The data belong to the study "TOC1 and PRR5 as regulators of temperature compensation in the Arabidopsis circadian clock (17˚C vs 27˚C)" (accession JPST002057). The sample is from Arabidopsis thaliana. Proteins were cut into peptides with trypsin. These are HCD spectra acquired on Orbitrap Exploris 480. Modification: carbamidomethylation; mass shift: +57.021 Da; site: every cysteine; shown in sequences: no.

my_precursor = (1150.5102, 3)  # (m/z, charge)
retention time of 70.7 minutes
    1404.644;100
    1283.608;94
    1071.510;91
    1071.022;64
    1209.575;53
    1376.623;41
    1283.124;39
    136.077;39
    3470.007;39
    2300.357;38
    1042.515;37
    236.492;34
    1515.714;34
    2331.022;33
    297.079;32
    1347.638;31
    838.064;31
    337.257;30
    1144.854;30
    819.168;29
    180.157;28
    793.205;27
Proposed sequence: SGGYGGYGGEFGGYGGGGYGGGVGPYRGEPALGYSGR
Confidence in the match: 0.60
Could also be: other (0.40)
Measured neutral mass: 3448.509 Da
Assignments: 1042.52 (y22 2+); 1071.02 (y23 2+); 1209.58 (y26 2+); 1283.12 (y27 2+); 1347.64 (y28 2+); 1404.64 (y30 2+); 1144.85 (prec-NH3 3+); 136.08 (immonium Y)